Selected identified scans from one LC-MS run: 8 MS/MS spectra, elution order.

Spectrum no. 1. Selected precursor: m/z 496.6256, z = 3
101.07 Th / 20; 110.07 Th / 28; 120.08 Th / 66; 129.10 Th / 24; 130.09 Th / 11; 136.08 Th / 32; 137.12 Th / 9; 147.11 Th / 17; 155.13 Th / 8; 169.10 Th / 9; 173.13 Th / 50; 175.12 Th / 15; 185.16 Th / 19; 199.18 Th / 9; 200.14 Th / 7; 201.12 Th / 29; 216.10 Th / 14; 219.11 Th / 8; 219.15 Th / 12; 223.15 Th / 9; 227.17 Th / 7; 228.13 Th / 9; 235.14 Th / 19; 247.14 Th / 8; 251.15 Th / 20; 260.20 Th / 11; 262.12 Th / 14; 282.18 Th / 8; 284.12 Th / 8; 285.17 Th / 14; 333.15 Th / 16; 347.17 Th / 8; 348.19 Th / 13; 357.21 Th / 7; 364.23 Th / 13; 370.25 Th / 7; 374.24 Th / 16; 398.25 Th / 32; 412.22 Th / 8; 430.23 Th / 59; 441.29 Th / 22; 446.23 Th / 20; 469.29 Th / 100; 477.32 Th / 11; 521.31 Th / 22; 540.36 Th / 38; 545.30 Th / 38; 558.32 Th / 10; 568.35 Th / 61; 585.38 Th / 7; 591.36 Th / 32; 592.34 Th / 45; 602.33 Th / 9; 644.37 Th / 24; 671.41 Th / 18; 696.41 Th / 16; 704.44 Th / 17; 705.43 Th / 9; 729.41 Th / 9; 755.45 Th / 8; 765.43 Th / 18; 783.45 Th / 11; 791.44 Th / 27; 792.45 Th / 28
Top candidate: RQLAVQSLAFNLK (prob. 0.99)
Protein: Ubiquitin-conjugating enzyme E2 J2 (UBE2J2, Q8N2K1)
Species: Homo sapiens
Fragment matches: 147.11 y1; 260.20 y2; 374.24 y3; 521.31 y4; 592.34 y5; 792.45 y7; 285.17 b2; 398.25 b3; 469.29 b4; 235.14 b4(2+); 568.35 b5; 696.41 b6; 783.45 b7; 129.10 y1-H2O; 130.09 y1-NH3; 357.21 y3-NH3; 765.43 b7-H2O; 370.25 a3; 441.29 a4; 540.36 a5; 755.45 a7; 333.15 internal-AFN; 446.23 internal-LAFN; 101.07 imm(Q); 120.08 imm(F)

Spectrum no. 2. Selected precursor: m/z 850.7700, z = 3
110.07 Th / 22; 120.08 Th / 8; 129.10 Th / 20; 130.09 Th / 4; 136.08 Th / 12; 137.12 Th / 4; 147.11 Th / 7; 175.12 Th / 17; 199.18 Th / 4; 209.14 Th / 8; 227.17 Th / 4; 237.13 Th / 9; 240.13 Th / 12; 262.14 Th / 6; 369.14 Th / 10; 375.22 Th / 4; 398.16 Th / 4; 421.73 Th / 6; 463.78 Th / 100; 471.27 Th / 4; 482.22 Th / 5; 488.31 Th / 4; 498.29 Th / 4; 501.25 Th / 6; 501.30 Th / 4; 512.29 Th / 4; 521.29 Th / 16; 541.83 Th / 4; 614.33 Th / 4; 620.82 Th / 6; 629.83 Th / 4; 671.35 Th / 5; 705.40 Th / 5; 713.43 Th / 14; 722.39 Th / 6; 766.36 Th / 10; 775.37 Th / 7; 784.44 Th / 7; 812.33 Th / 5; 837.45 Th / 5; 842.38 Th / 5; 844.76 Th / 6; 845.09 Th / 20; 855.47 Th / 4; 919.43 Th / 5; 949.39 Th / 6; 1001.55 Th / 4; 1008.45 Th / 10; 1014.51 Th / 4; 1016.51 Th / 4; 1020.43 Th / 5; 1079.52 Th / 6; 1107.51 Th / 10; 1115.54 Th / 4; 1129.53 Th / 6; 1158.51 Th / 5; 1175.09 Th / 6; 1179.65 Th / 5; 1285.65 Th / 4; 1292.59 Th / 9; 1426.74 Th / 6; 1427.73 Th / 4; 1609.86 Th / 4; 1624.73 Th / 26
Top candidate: RAYETMAGAGVPFSAN[Deamidated]GRPLASGIR (prob. 0.90)
Protein: Metastasis-associated protein MTA2 (MTA2, O94776)
Species: Homo sapiens
Fragment matches: 175.12 y1; 713.43 y7; 463.78 y9(2+); 521.29 y10(2+); 722.39 y14(2+); 1008.45 b10; 1107.51 b11; 1624.73 b16; 919.43 b18(2+); 512.29 y10-H2O(2+); 1426.74 y14-NH3; 844.76 p-H2O(3+); 845.09 p-NH3(3+); 120.08 imm(F); 136.08 imm(Y)

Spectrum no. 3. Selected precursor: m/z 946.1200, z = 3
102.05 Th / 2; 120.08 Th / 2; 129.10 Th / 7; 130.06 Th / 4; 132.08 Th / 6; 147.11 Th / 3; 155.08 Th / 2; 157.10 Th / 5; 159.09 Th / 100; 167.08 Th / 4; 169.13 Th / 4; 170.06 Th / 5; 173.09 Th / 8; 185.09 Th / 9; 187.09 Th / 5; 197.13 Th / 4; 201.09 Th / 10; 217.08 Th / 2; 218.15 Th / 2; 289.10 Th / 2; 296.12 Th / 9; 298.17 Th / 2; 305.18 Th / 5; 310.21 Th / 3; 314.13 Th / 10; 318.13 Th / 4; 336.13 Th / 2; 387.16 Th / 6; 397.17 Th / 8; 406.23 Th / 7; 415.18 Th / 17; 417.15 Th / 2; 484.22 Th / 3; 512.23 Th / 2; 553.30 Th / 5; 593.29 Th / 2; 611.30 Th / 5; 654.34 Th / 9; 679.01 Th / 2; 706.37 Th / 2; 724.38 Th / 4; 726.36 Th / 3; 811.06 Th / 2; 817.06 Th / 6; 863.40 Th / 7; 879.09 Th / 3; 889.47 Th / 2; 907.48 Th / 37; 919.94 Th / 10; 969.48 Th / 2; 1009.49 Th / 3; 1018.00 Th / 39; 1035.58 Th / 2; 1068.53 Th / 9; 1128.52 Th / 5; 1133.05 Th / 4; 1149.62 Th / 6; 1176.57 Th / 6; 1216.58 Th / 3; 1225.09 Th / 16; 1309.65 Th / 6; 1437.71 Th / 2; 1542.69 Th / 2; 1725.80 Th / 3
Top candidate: AEWPSETPVLC[Carbamidomethyl]QQC[Carbamidomethyl]GGKPGVTFTSAK with an M+1 precursor (prob. 0.90)
Protein: (E3-independent) E2 ubiquitin-conjugating enzyme (UBE2O, Q9C0C9)
Species: Homo sapiens
Fragment matches: 147.11 y1; 218.15 y2; 305.18 y3; 406.23 y4; 553.30 y5; 654.34 y6; 907.48 y9; 1035.58 y10; 1149.62 y12; 1309.65 y13; 1437.71 y14; 1725.80 y16; 863.40 y16(2+); 919.94 y17(2+); 969.48 y18(2+); 1018.00 y19(2+); 1068.53 y20(2+); 1133.05 y21(2+); 1176.57 y22(2+); 1225.09 y23(2+); 817.06 y23(3+); 879.09 y24(3+); 201.09 b2; 387.16 b3; 484.22 b4; 129.10 y1-H2O; 889.47 y9-H2O; 1009.49 y19-NH3(2+); 1216.58 y23-NH3(2+); 173.09 a2; 155.08 internal-PG; 157.10 internal-GV; 167.08 internal-PS-H2O; 169.13 internal-PV-CO; 185.09 internal-PS; 197.13 internal-PV; 217.08 internal-SE; 289.10 internal-C[Carbamidomethyl]Q; 296.12 internal-PSE-H2O; 298.17 internal-TPV; 310.21 internal-PVL; 314.13 internal-PSE; 318.13 internal-SET; 415.18 internal-PSET; 417.15 internal-C[Carbamidomethyl]QQ; 512.23 internal-PSETP; 611.30 internal-PSETPV; 726.36 internal-PVLC[Carbamidomethyl]QQ; 102.05 imm(E); 120.08 imm(F); 159.09 imm(W)

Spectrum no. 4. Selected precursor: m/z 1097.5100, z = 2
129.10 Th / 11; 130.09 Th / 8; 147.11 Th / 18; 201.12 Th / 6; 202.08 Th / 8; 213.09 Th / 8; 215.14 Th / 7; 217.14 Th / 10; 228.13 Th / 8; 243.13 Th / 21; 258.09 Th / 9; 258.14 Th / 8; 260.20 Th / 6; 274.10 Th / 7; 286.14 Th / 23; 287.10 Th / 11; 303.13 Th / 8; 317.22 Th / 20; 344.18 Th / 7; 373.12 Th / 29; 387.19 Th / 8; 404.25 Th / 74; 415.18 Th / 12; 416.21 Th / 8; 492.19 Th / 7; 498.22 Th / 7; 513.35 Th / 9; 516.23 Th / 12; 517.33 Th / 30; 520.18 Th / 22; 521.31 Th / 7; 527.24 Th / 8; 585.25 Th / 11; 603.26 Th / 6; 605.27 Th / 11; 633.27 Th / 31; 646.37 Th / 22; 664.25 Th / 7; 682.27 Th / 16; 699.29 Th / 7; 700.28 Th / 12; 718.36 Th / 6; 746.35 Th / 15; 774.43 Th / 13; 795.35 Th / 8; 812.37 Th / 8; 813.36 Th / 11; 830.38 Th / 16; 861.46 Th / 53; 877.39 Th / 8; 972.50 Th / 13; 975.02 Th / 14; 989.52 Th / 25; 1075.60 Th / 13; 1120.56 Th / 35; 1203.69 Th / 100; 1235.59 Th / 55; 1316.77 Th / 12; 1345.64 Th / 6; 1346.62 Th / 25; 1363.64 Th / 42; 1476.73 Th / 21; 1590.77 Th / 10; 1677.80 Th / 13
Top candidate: GDLETSNLQDMQSQEISGLK with an M+1 precursor (prob. 0.90)
Protein: Centromere protein F (CENPF, P49454)
Species: Homo sapiens
Fragment matches: 147.11 y1; 260.20 y2; 317.22 y3; 404.25 y4; 517.33 y5; 646.37 y6; 774.43 y7; 861.46 y8; 989.52 y9; 1120.56 y10; 1235.59 y11; 1363.64 y12; 1476.73 y13; 1590.77 y14; 1677.80 y15; 286.14 b3; 415.18 b4; 516.23 b5; 603.26 b6; 830.38 b8; 129.10 y1-H2O; 130.09 y1-NH3; 972.50 y9-NH3; 1345.64 y12-H2O; 1346.62 y12-NH3; 498.22 b5-H2O; 585.25 b6-H2O; 699.29 b7-H2O; 700.28 b7-NH3; 812.37 b8-H2O; 813.36 b8-NH3; 258.14 a3; 387.19 a4; 201.12 internal-IS; 202.08 internal-SN; 215.14 internal-LE-CO; 228.13 internal-NL; 243.13 internal-LE; 303.13 internal-TSN; 344.18 internal-LET; 416.21 internal-TSNL

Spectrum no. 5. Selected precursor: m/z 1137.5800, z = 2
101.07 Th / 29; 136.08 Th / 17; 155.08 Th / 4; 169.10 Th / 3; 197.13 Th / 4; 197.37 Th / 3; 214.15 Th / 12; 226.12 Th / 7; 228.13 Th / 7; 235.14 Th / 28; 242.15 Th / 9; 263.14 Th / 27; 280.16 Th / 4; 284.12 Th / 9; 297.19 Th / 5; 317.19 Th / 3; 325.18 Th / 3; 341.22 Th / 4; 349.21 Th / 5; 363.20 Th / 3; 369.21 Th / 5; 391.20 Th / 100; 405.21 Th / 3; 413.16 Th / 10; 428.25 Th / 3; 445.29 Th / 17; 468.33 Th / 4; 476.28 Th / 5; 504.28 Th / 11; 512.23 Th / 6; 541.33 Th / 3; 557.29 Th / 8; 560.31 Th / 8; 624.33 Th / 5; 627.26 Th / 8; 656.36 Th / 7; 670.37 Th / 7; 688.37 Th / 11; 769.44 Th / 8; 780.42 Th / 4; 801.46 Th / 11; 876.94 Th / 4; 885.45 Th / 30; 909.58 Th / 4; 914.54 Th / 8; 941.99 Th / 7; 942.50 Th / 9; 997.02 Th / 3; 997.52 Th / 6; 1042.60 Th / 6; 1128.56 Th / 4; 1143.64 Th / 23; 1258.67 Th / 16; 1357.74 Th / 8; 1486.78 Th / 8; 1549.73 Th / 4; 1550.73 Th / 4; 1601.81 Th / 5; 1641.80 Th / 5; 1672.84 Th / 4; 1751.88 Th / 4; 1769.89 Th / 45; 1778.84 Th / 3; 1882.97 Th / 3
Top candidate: YVQLPADEVDTQLLQDAARK with an M+1 precursor (prob. 0.90)
Protein: U6 snRNA-associated Sm-like protein LSm2 (LSM2, Q9Y333)
Species: Homo sapiens
Fragment matches: 445.29 y4; 560.31 y5; 688.37 y6; 801.46 y7; 914.54 y8; 1042.60 y9; 1143.64 y10; 1258.67 y11; 1357.74 y12; 1486.78 y13; 1601.81 y14; 1672.84 y15; 1769.89 y16; 885.45 y16(2+); 1882.97 y17; 941.99 y17(2+); 263.14 b2; 391.20 b3; 504.28 b4; 1751.88 y16-H2O; 876.94 y16-NH3(2+); 997.02 y18-H2O(2+); 235.14 a2; 363.20 a3; 476.28 a4; 169.10 internal-PA; 214.15 internal-QL-CO; 228.13 internal-VQ; 242.15 internal-QL; 284.12 internal-PAD; 341.22 internal-VQL; 413.16 internal-PADE; 512.23 internal-PADEV; 627.26 internal-PADEVD; 101.07 imm(Q); 136.08 imm(Y); 942.50 y17(2+)+i; 997.52 y18-H2O(2+)+i

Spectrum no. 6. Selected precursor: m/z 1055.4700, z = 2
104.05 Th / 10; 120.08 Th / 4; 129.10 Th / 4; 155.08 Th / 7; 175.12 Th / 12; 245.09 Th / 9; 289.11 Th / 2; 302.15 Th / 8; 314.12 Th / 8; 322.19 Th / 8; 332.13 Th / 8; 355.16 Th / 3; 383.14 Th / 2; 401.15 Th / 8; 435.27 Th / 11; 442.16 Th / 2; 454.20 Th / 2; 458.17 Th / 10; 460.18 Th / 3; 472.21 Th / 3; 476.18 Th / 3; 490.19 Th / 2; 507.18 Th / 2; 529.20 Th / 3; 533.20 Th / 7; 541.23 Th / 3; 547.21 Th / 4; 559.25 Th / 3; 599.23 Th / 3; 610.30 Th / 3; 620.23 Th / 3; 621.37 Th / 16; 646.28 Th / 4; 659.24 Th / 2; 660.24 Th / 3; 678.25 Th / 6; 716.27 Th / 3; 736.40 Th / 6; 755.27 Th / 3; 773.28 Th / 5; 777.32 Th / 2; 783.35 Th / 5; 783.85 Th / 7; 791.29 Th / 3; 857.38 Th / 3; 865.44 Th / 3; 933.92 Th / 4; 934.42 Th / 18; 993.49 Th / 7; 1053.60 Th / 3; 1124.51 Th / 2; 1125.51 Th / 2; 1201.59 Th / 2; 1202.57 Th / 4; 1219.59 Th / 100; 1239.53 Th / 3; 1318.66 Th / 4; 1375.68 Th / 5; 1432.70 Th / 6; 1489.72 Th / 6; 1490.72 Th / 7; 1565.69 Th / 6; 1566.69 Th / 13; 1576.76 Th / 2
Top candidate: [Carbamyl]-AMSSGGSGGGVPEQEDSVLFR (prob. 0.99)
Protein: Survival motor neuron protein (SMN1, Q16637)
Species: Homo sapiens
Fragment matches: 175.12 y1; 322.19 y2; 435.27 y3; 621.37 y5; 736.40 y6; 865.44 y7; 993.49 y8; 1219.59 y10; 610.30 y10(2+); 1318.66 y11; 1375.68 y12; 1432.70 y13; 1489.72 y14; 1576.76 y15; 678.25 b8; 1201.59 y10-H2O; 1202.57 y10-NH3; 660.24 b8-H2O; 289.11 internal-SSGG; 355.16 internal-PEQ; 599.23 internal-PEQED; 104.05 imm(M); 120.08 imm(F); 1490.72 y14+i

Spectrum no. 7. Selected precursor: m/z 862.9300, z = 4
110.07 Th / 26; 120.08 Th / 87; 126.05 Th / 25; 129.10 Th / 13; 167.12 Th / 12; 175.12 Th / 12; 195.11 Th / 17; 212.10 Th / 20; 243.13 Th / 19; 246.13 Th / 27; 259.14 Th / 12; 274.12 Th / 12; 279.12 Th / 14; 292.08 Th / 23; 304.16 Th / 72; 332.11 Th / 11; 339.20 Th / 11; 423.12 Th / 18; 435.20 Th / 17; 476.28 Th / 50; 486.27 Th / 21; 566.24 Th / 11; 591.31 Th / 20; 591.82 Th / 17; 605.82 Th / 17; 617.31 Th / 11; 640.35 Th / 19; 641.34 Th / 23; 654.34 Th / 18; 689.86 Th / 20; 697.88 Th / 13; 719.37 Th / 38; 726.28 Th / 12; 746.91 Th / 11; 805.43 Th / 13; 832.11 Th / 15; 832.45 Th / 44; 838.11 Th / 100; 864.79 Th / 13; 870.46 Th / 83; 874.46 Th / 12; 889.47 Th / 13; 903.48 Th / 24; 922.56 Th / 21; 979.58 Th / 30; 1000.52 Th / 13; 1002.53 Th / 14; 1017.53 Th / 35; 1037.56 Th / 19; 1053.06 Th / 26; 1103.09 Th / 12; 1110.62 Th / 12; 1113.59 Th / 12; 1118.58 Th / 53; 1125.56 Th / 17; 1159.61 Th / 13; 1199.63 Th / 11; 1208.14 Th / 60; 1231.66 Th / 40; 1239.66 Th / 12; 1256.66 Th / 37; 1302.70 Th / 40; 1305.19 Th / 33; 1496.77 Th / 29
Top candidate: GVFMMC[Carbamidomethyl]IPPPNVTGSLHLGHALTNAIQDSLTR with an M+1 precursor (prob. 0.90)
Protein: Valine--tRNA ligase (VARS1, P26640)
Species: Homo sapiens
Fragment matches: 175.12 y1; 476.28 y4; 591.31 y5; 719.37 y6; 832.45 y7; 903.48 y8; 1017.53 y9; 1118.58 y10; 1231.66 y11; 1302.70 y12; 1496.77 y14; 805.43 y15(2+); 1002.53 y19(2+); 1053.06 y20(2+); 1159.61 y22(2+); 1208.14 y23(2+); 1256.66 y24(2+); 838.11 y24(3+); 1305.19 y25(2+); 870.46 y25(3+); 304.16 b3; 435.20 b4; 566.24 b5; 726.28 b6; 259.14 y2-NH3; 1199.63 y23-NH3(2+); 129.10 a2; 167.12 internal-PP-CO; 195.11 internal-PP; 212.10 internal-PN; 246.13 internal-C[Carbamidomethyl]I-CO; 274.12 internal-C[Carbamidomethyl]I; 279.12 internal-FM; 292.08 internal-MC[Carbamidomethyl]; 423.12 internal-MMC[Carbamidomethyl]; 110.07 imm(H); 120.08 imm(F)

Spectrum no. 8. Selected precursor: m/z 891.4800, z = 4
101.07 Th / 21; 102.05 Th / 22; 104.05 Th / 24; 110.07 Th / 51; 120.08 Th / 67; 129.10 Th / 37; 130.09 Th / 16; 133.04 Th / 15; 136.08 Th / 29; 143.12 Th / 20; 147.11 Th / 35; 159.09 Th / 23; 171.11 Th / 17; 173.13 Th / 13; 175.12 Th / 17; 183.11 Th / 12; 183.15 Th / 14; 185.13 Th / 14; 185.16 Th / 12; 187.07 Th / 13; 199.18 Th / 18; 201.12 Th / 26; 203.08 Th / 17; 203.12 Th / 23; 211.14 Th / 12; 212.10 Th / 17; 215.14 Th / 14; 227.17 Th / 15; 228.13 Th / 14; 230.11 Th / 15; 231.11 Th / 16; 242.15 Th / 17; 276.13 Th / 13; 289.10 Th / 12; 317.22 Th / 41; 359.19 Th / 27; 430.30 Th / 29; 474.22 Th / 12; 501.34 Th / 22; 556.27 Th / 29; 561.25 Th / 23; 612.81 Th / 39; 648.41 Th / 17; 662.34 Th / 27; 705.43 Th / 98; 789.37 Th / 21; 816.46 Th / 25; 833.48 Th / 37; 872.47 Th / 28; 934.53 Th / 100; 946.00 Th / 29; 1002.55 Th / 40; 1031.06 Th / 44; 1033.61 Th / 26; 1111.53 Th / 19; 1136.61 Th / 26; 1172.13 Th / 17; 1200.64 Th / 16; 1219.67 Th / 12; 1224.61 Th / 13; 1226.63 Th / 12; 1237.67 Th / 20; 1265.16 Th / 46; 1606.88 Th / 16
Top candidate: MVC[Carbamidomethyl]LREPPQLVLGLHFLGPNAGEVTQGFALGIK with an M+1 precursor (prob. 0.90)
Protein: Thioredoxin reductase 2, mitochondrial (TXNRD2, Q9NNW7)
Species: Homo sapiens
Fragment matches: 147.11 y1; 317.22 y3; 430.30 y4; 501.34 y5; 648.41 y6; 705.43 y7; 833.48 y8; 934.53 y9; 1033.61 y10; 1219.67 y12; 231.11 b2; 789.37 b6; 1111.53 b9; 556.27 b9(2+); 1224.61 b10; 612.81 b10(2+); 662.34 b11(2+); 1606.88 b14; 872.47 b15(2+); 946.00 b16(2+); 1002.55 b17(2+); 1031.06 b18(2+); 1136.61 b20(2+); 1172.13 b21(2+); 1200.64 b22(2+); 1265.16 b23(2+); 129.10 y1-H2O; 130.09 y1-NH3; 816.46 y8-NH3; 203.12 a2; 143.12 internal-LG-CO; 171.11 internal-LG; 173.13 internal-VT-CO; 183.11 internal-VT-H2O; 185.13 internal-AL; 187.07 internal-GE; 201.12 internal-VT; 212.10 internal-PN; 230.11 internal-TQ; 242.15 internal-QL; 276.13 internal-GFA; 101.07 imm(Q); 102.05 imm(E); 104.05 imm(M); 110.07 imm(H); 120.08 imm(F); 133.04 imm(C(cam))

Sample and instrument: The sample was sourced from Homo sapiens. Recorded for this sample: strain: HEK293; material: cells; extract: total proteome; method: SILAC labelling; fraction: 13. For digestion, trypsin was used. Which fragmentation method? HCD.